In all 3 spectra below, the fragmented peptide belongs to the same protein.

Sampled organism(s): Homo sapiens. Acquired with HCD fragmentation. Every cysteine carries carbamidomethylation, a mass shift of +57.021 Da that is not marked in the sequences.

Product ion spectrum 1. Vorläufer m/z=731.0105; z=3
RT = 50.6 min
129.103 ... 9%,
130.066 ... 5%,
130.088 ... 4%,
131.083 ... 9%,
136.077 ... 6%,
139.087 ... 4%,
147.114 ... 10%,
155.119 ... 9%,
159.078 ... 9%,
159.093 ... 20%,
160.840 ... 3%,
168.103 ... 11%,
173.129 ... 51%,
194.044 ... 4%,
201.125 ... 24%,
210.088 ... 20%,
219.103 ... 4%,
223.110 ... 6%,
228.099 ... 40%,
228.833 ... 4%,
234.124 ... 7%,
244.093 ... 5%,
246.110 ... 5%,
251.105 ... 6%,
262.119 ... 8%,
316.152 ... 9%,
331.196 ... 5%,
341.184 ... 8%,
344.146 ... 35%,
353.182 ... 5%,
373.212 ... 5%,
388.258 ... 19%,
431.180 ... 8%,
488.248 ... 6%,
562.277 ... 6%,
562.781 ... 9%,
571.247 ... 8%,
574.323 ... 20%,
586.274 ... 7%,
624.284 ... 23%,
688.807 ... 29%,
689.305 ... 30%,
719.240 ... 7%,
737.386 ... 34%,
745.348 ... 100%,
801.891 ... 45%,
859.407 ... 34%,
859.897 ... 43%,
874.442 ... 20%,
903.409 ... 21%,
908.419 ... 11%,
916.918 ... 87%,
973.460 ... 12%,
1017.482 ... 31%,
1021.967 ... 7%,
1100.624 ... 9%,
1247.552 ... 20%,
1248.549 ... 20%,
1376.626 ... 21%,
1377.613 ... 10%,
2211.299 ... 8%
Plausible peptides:
1. ASSIDDILEDEEHYADQLK (firm, 99%)
What each peak is:
- 745.348: y12++
- 916.918: y15++
- 173.129: internal SI-CO
- 801.891: y13++
- 228.099: b3-H2O
- 344.146: internal IDD
- 737.386: y6
- 859.407: y14++
- 689.305: y11++ iso1
- 688.807: y11++
- 201.125: internal SI
- 624.284: y10++
- 1248.549: y10 iso1
- 574.323: y5
- 874.442: y7
- 1247.552: y10
- 388.258: y3
- 973.460: y16++
- 147.114: y1
- 129.103: y1-H2O
- 131.083: a2
- 159.078: b2
- 316.152: internal SID
- 341.184: b4-H2O
- 431.180: internal SIDD
- 136.077: imm. Y
- 244.093: internal DQ
- 246.110: b3
- 130.088: y1-NH3

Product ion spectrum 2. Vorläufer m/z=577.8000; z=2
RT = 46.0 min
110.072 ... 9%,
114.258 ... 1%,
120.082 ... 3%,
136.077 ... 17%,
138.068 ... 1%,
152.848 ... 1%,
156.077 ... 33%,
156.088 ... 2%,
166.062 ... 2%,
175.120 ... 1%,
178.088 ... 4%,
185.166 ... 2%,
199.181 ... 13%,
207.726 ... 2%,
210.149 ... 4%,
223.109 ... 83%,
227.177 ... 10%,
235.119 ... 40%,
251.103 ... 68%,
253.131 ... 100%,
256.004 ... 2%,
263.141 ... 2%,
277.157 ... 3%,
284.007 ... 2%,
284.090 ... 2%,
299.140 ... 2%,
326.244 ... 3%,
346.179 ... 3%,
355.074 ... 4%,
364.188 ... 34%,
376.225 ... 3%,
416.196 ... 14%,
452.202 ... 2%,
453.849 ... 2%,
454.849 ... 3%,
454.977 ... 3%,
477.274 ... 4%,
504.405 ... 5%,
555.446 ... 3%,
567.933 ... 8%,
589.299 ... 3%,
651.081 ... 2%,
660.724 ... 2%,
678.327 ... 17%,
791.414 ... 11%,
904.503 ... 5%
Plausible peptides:
1. SYLLVYYPH (firm, 99%)
What each peak is:
- 253.131: y2
- 223.109: a2
- 251.103: b2
- 235.119: y2-H2O
- 364.188: b3
- 156.077: y1
- 678.327: y5
- 136.077: imm. Y
- 416.196: y3
- 199.181: internal LL-CO
- 791.414: y6
- 227.177: internal LL
- 110.072: imm. H
- 904.503: y7
- 477.274: b4
- 376.225: internal LVY
- 346.179: b3-H2O
- 326.244: internal LLV
- 277.157: internal YL
- 263.141: internal VY
- 138.068: y1-H2O

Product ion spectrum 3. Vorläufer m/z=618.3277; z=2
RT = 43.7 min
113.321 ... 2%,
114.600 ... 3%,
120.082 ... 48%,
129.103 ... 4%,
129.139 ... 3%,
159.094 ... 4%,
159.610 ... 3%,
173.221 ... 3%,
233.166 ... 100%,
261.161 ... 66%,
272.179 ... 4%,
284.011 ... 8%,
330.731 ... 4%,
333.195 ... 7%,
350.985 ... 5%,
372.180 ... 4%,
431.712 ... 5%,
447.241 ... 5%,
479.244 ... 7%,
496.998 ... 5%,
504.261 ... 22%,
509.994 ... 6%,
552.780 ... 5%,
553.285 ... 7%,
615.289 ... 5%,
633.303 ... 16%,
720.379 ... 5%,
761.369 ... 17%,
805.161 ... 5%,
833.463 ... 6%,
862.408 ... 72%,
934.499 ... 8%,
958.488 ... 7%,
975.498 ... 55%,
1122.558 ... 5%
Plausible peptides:
1. LFLTQEGNWK (firm, 99%)
What each peak is:
- 233.166: a2
- 862.408: y7
- 261.161: b2
- 975.498: y8
- 120.082: imm. F
- 504.261: y4
- 761.369: y6
- 633.303: y5
- 333.195: y2
- 958.488: y8-NH3
- 479.244: y8-H2O++
- 553.285: y9-NH3++
- 1122.558: y9
- 615.289: y5-H2O
- 447.241: y3
- 431.712: y7++
- 552.780: y9-H2O++
- 372.180: y6-H2O++
- 129.103: y1-H2O
- 159.094: imm. W

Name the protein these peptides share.
Sorting nexin-4 (SNX4, O95219).

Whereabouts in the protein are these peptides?
SYLLVYYPH (115-123), LFLTQEGNWK (179-188), ASSIDDILEDEEHYADQLK (287-305).

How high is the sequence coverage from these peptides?
That is 38 of 450 residues, so 8%.